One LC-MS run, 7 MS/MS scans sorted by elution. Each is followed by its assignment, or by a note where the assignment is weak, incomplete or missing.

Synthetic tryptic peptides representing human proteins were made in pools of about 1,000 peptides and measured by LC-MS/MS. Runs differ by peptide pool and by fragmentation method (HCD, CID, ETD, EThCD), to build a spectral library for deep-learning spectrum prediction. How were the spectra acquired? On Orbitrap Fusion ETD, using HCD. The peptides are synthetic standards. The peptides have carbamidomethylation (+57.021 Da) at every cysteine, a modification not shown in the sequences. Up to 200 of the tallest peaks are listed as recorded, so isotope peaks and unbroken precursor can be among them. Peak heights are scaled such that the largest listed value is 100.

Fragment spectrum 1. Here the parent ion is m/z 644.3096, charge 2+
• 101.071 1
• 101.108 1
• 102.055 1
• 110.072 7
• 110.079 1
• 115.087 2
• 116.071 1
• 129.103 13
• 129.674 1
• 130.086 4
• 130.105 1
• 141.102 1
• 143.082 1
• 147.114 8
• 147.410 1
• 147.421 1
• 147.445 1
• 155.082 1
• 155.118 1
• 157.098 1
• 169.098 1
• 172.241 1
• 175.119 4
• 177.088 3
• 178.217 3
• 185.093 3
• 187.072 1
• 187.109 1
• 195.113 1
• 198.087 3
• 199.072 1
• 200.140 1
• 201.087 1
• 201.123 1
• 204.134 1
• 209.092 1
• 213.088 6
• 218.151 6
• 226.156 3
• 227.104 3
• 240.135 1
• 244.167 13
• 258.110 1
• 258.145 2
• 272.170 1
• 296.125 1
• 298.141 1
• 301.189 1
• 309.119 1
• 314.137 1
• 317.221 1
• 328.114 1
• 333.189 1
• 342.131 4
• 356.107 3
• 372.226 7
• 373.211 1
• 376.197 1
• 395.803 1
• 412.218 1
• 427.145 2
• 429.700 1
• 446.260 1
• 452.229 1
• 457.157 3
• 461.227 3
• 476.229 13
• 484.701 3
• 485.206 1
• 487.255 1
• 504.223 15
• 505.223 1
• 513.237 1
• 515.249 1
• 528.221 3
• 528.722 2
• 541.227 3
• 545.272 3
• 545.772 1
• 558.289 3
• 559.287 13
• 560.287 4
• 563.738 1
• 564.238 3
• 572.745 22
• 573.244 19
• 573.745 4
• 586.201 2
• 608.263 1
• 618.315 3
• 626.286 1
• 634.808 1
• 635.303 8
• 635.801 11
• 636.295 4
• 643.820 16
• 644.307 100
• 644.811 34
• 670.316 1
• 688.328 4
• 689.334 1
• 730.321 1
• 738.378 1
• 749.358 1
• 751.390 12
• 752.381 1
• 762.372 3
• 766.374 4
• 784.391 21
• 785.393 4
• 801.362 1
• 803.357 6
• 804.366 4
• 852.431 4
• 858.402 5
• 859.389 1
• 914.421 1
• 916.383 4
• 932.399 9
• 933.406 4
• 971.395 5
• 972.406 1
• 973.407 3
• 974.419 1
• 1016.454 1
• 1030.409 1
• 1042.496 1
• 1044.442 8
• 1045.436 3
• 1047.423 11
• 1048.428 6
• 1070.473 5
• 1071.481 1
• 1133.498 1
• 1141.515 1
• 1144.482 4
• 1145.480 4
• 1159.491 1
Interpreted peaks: nothing assigned
Ranked matches: unassigned

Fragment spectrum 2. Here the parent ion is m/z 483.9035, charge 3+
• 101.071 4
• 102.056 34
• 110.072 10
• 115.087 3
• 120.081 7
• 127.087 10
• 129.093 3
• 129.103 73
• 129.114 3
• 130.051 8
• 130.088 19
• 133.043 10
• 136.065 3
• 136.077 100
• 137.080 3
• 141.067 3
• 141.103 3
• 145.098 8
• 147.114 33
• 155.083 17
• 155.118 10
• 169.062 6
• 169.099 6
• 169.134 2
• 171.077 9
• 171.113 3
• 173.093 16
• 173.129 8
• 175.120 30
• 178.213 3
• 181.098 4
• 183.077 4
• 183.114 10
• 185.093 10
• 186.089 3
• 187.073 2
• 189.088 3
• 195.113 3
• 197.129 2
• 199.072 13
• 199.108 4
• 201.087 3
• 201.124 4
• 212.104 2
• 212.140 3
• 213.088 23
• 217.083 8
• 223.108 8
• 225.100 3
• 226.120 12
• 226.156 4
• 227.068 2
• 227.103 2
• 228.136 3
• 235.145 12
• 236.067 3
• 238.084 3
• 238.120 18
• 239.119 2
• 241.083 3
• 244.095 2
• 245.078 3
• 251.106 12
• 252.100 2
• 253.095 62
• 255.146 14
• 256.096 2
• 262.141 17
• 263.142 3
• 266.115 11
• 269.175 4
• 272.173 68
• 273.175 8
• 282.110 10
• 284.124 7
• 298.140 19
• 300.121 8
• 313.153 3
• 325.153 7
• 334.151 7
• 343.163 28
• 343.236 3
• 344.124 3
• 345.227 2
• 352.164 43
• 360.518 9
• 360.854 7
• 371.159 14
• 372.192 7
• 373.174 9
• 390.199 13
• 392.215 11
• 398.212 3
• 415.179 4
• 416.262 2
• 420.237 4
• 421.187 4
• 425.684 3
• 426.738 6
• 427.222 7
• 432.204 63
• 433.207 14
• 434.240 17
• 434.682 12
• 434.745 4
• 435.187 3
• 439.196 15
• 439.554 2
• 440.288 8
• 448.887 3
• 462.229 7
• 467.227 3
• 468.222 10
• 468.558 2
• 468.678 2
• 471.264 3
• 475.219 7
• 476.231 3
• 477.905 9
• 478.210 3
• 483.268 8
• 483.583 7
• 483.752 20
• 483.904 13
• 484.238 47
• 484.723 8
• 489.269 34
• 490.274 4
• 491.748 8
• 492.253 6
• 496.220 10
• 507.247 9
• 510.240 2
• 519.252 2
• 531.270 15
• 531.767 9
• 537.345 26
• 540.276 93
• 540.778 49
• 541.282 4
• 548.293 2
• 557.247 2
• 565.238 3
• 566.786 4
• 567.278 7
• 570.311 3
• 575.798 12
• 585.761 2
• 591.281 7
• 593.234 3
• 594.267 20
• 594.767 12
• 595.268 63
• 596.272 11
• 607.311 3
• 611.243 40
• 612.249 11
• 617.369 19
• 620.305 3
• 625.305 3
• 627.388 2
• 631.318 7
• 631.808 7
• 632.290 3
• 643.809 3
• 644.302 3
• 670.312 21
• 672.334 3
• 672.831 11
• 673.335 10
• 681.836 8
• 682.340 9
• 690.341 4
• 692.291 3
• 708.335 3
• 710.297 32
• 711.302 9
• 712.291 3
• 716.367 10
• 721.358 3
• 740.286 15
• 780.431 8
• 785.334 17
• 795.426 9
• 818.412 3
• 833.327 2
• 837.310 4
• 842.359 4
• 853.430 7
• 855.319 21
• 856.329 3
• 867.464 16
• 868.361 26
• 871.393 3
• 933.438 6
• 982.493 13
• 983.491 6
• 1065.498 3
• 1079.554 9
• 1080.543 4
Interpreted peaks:
mz,ion
147.11,y1
262.14,y2
390.20,y3
489.27,y4
617.37,y5
780.43,y6
867.46,y7
434.24,y7²⁺
982.49,y8
491.75,y8²⁺
1079.55,y9
540.28,y9²⁺
575.80,y10²⁺
681.84,y12²⁺
217.08,b2
300.12,b3
371.16,b4
833.33,b8
129.10,y1-H2O
130.09,y1-NH3
372.19,y3-H2O
373.17,y3-NH3
471.26,y4-H2O
531.27,y9-H2O²⁺
566.79,y10-H2O²⁺
567.28,y10-NH3²⁺
672.83,y12-H2O²⁺
199.07,b2-H2O
282.11,b3-H2O
565.24,b6-H2O
189.09,a2
343.16,a4
477.91,p-H2O³⁺
483.90,p³⁺
266.12,internal ET[-18.0106]A-H2O
284.12,internal ET[-18.0106]A
591.28,internal PDSYK
690.34,internal PDSYKV
101.07,imm Q
102.06,imm E
136.08,imm Y
137.08,imm Y 13C
263.14,y2 13C
434.75,y7²⁺ 13C
490.27,y4 13C
492.25,y8²⁺ 13C
531.77,y9-H2O²⁺ 13C
540.78,y9²⁺ 13C
541.28,y9²⁺ 13C2
673.34,y12-H2O²⁺ 13C
682.34,y12²⁺ 13C
983.49,y8 13C
1080.54,y9 13C
Ranked matches:
* SET[-18.0106]APDSYKVQDK [uncertain]
* SE[-18.0106]TAPDSYKVQDK [outside chance]
* S[-18.0106]ETAPDSYKVQDK [outside chance]

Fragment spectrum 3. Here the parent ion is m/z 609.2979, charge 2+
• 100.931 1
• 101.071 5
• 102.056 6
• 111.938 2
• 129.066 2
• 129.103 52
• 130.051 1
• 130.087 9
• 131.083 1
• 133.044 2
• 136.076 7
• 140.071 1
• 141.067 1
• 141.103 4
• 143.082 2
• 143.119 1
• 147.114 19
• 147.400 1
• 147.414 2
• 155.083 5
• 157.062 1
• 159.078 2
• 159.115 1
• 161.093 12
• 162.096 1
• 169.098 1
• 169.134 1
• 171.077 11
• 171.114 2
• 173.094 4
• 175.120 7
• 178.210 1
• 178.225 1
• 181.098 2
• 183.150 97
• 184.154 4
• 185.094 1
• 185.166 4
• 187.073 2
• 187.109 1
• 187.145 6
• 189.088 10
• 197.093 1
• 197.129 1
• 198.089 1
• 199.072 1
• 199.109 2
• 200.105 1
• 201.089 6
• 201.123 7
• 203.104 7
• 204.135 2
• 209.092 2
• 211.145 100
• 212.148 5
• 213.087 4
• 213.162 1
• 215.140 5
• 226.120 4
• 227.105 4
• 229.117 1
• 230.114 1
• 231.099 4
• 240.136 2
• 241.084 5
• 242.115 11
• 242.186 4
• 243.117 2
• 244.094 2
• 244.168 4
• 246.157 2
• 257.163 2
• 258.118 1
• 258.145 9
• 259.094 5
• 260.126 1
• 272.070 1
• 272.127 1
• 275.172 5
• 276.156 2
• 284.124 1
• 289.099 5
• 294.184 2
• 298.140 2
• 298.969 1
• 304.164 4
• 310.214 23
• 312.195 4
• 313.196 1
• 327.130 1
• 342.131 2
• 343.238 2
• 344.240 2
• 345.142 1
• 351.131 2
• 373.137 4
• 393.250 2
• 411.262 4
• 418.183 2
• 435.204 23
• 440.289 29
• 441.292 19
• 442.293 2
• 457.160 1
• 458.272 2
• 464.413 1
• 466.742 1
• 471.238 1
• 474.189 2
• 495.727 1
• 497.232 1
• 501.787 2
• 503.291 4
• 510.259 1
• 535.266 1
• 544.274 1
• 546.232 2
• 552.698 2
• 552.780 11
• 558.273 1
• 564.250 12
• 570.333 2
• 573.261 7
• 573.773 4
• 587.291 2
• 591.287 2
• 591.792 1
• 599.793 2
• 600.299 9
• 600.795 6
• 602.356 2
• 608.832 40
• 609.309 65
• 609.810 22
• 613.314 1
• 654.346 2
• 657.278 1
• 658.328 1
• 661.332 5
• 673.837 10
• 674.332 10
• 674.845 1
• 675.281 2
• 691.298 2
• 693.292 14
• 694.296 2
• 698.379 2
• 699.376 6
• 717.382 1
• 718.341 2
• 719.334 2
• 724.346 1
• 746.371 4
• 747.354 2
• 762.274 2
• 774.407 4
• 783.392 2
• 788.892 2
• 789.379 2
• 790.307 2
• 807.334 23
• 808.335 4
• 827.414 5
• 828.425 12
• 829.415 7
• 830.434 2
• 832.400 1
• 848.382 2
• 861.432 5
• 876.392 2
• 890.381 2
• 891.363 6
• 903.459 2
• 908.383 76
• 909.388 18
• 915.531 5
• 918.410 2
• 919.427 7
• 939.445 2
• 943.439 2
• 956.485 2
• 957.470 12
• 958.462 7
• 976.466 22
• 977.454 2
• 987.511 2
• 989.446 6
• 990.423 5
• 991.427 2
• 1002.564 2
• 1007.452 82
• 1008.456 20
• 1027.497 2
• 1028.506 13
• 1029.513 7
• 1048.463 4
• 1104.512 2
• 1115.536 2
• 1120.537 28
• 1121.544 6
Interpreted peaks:
mz,ion
147.11,y1
275.17,y2
435.20,y3
564.25,y4
693.29,y5
807.33,y6
908.38,y7
1007.45,y8
1120.54,y9
211.15,b2
310.21,b3
411.26,b4
654.35,b6
783.39,b7
129.10,y1-H2O
130.09,y1-NH3
257.16,y2-H2O
258.15,y2-NH3
546.23,y4-H2O
675.28,y5-H2O
790.31,y6-NH3
891.36,y7-NH3
989.45,y8-H2O
990.42,y8-NH3
393.25,b4-H2O
183.15,a2
600.30,p-H2O²⁺
185.17,internal LV-CO
201.12,internal VT
213.16,internal LV
231.10,internal EE-CO
241.08,internal EE-H2O
244.09,internal NE
259.09,internal EE
289.10,internal CQ
327.13,internal TNE-H2O
345.14,internal TNE
373.14,internal NEE
474.19,internal TNEE
101.07,imm Q
102.06,imm E
133.04,imm C(cam)
184.15,a2 13C
212.15,b2 13C
600.80,p-H2O²⁺ 13C
694.30,y5 13C
808.34,y6 13C
909.39,y7 13C
991.43,y8-NH3 13C
1008.46,y8 13C
1121.54,y9 13C
Ranked matches:
* PLVTNEECQK [secure]
Order not fixed by the main ion series: none

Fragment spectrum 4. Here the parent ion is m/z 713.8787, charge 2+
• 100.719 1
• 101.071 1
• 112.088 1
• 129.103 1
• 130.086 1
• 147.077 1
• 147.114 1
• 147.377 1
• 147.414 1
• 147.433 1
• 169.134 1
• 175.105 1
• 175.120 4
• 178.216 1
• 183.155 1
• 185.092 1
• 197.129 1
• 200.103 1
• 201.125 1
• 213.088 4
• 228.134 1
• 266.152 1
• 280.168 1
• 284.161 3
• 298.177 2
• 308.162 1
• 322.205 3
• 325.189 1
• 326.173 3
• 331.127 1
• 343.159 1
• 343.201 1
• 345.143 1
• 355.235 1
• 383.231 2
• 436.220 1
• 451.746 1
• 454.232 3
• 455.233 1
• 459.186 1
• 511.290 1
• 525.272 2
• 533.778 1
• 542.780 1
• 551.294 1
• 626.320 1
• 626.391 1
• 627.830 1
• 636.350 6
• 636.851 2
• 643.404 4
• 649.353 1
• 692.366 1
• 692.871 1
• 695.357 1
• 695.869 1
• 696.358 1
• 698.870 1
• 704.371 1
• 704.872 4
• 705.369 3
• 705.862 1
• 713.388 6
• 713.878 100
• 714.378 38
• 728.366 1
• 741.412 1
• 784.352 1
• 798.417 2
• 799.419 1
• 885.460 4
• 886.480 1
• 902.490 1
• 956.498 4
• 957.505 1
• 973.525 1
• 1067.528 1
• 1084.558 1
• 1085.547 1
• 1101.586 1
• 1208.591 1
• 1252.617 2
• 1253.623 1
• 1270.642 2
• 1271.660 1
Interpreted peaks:
mz,ion
175.12,y1
643.40,y5
902.49,y8
451.75,y8²⁺
973.53,y9
1101.59,y10
551.29,y10²⁺
636.35,y12²⁺
213.09,b2
326.17,b3
454.23,b4
525.27,b5
784.35,b8
741.41,y6-NH3
885.46,y8-NH3
956.50,y9-NH3
1084.56,y10-NH3
542.78,y10-NH3²⁺
627.83,y12-NH3²⁺
308.16,b3-H2O
436.22,b4-H2O
185.09,a2
298.18,a3
704.87,p-H2O²⁺
713.88,p²⁺
200.10,internal QA
331.13,internal ASGD
101.07,imm Q
112.09,imm R-NH3
455.23,b4 13C
636.85,y12²⁺ 13C
705.37,p-H2O²⁺ 13C
705.86,p-H2O²⁺ 13C2
714.38,p²⁺ 13C
957.51,y9-NH3 13C
1085.55,y10-NH3 13C
Ranked matches:
* [+26.0157]-EGLQASGDAQLRR [probable]
Order not fixed by the main ion series: S6-D8, A9-R12

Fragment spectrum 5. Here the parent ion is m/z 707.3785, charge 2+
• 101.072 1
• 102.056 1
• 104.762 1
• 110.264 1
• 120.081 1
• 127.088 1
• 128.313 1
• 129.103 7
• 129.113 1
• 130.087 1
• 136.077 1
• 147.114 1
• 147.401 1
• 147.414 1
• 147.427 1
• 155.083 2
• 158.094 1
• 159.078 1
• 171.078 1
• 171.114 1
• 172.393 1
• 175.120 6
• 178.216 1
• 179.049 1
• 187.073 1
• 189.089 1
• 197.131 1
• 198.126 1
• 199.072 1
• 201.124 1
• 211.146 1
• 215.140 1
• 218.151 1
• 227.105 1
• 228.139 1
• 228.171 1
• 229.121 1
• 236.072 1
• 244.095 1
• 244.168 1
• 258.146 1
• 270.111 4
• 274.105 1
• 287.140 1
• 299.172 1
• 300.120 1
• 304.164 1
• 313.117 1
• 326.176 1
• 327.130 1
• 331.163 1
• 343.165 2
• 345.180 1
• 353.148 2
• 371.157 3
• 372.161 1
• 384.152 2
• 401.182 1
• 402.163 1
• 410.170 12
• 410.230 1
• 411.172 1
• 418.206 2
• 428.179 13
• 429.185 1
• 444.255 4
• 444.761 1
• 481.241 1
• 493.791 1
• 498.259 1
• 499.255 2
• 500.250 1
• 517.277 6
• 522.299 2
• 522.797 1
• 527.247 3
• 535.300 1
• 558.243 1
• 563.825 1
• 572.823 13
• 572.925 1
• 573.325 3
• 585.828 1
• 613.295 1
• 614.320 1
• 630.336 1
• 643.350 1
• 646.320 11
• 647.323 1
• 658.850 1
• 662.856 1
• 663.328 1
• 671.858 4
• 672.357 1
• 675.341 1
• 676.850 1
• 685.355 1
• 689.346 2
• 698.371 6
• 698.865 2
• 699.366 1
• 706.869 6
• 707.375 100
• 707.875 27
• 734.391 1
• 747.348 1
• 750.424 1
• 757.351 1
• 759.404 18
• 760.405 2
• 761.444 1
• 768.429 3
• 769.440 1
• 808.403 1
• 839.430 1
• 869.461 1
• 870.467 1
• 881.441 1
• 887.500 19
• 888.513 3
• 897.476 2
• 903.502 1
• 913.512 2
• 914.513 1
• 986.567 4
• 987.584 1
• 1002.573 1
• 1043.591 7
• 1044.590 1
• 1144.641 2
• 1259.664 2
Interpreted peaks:
mz,ion
175.12,y1
304.16,y2
418.21,y3
517.28,y4
646.32,y5
759.40,y6
887.50,y7
444.26,y7²⁺
986.57,y8
493.79,y8²⁺
1043.59,y9
522.30,y9²⁺
1144.64,y10
572.82,y10²⁺
1259.66,y11
630.34,y11²⁺
658.85,y12²⁺
155.08,b2
270.11,b3
371.16,b4
428.18,b5
527.25,b6
768.43,b8
897.48,b9
158.09,y1-NH3
287.14,y2-NH3
401.18,y3-NH3
500.25,y4-NH3
353.15,b4-H2O
410.17,b5-H2O
750.42,b8-H2O
127.09,a2
343.17,a4
499.26,a6
698.37,p-H2O²⁺
707.38,p²⁺
159.08,internal TG
201.12,internal EV-CO
228.17,internal VK
229.12,internal EV
244.10,internal NE
258.15,internal TGV
274.11,internal GDT
102.06,imm E
129.11,imm R
372.16,b4 13C
411.17,b5-H2O 13C
429.19,b5 13C
444.76,y7²⁺ 13C
522.80,y9²⁺ 13C
573.33,y10²⁺ 13C
647.32,y5 13C
698.87,p-H2O²⁺ 13C
699.37,p-H2O²⁺ 13C2
707.88,p²⁺ 13C
760.41,y6 13C
769.44,b8 13C
888.51,y7 13C
987.58,y8 13C
1044.59,y9 13C
Ranked matches:
* [+26.0157]-AGDTGVKLEVNER [probable]
Order not fixed by the main ion series: none

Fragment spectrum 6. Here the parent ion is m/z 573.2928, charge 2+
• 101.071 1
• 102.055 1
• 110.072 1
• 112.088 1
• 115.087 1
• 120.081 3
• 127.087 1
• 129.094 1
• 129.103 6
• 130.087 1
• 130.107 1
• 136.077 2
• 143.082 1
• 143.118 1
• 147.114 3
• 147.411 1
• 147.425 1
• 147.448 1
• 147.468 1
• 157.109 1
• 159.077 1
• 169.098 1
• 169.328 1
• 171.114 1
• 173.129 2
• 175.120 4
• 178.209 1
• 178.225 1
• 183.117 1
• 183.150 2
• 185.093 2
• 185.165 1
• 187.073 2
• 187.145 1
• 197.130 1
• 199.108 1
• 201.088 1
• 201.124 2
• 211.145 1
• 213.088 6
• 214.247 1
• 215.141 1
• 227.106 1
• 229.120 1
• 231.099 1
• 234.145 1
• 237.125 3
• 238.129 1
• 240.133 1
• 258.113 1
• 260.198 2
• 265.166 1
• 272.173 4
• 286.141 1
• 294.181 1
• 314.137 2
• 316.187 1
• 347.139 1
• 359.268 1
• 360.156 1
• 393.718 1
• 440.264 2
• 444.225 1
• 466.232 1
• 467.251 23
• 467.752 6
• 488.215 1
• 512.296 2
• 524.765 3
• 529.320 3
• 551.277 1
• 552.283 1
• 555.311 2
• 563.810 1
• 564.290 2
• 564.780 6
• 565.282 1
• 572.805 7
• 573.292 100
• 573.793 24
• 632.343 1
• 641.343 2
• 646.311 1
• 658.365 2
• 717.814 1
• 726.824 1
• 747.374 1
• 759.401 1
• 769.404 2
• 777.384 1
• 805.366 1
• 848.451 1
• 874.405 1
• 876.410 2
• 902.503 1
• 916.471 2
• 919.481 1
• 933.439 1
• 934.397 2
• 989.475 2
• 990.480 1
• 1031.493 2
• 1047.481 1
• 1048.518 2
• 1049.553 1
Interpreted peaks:
mz,ion
175.12,y1
272.17,y2
529.32,y4
265.17,y4²⁺
658.37,y5
393.72,y6²⁺
467.25,y7²⁺
1048.52,y8
524.77,y8²⁺
213.09,b2
360.16,b3
488.22,b4
874.41,b7
157.11,y1-H2O
512.30,y4-NH3
641.34,y5-NH3
769.40,y6-NH3
916.47,y7-NH3
1031.49,y8-NH3
185.09,a2
564.29,p-H2O²⁺
564.78,p-NH3²⁺
573.29,p²⁺
231.10,internal ET
258.11,internal QE
101.07,imm Q
102.06,imm E
112.09,imm R-NH3
120.08,imm F
467.75,y7²⁺ 13C
565.28,p-NH3²⁺ 13C
573.79,p²⁺ 13C
Ranked matches:
* PDFQETRPR [secure]
Order not fixed by the main ion series: T6-R7

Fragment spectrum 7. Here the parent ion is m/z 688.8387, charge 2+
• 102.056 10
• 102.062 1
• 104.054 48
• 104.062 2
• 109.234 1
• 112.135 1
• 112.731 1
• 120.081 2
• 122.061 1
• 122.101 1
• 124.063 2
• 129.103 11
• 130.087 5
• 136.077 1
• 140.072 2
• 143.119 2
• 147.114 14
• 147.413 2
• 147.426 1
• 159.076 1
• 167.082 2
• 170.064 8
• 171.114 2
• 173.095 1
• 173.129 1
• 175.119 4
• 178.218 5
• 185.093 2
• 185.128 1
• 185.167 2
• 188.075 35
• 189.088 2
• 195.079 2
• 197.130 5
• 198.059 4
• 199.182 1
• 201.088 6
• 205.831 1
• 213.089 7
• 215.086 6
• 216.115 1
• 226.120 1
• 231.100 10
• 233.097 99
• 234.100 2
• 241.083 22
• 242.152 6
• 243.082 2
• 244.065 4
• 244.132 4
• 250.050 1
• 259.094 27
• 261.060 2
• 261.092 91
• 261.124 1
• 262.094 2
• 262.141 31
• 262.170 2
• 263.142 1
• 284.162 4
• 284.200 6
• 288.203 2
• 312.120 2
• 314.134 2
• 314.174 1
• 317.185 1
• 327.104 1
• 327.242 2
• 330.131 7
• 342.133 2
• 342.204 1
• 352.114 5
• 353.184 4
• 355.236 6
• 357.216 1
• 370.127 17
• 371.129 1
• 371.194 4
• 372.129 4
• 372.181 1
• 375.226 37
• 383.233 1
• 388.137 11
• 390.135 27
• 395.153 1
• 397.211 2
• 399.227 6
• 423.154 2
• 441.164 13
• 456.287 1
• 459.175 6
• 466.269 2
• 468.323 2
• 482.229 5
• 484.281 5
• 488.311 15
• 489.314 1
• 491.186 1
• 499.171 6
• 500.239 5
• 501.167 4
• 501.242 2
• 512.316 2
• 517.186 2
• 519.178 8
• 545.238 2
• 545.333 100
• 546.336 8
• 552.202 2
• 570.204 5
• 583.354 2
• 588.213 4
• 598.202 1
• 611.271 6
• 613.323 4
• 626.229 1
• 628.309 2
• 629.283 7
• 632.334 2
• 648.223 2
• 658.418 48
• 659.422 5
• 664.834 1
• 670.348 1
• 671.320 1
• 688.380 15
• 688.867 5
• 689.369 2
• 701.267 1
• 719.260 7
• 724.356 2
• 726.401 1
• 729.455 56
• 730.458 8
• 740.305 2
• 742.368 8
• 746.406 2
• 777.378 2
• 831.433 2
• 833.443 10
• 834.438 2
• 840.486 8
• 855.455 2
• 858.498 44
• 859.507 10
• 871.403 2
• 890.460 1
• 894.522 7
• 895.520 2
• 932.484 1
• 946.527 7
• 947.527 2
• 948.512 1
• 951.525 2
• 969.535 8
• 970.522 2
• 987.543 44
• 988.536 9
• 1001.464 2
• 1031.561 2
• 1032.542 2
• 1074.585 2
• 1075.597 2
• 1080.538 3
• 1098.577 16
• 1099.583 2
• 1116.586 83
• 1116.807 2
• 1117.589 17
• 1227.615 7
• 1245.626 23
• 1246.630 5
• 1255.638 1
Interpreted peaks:
mz,ion
147.11,y1
262.14,y2
375.23,y3
488.31,y4
545.33,y5
658.42,y6
729.46,y7
858.50,y8
987.54,y9
1116.59,y10
1245.63,y11
259.09,b2
388.14,b3
517.19,b4
129.10,y1-H2O
130.09,y1-NH3
244.13,y2-H2O
357.22,y3-H2O
840.49,y8-H2O
969.54,y9-H2O
970.52,y9-NH3
1098.58,y10-H2O
1227.62,y11-H2O
241.08,b2-H2O
370.13,b3-H2O
499.17,b4-H2O
102.06,a1
231.10,a2
143.12,internal IG-CO
171.11,internal IG
173.10,internal EA-CO
185.13,internal AI
201.09,internal EA
242.15,internal AIG
284.20,internal IGL
312.12,internal EEA-H2O
314.17,internal EAI
330.13,internal EEA
342.20,internal LLD
355.24,internal AIGL
371.19,internal EAIG
399.23,internal GLLD
459.18,internal EEEA
263.14,y2 13C
371.13,b3-H2O 13C
489.31,y4 13C
546.34,y5 13C
659.42,y6 13C
730.46,y7 13C
859.51,y8 13C
988.54,y9 13C
1099.58,y10-H2O 13C
1117.59,y10 13C
1246.63,y11 13C
Ranked matches:
* EEEEEAIGLLDK selected as M+2 [probable]
Order not fixed by the main ion series: none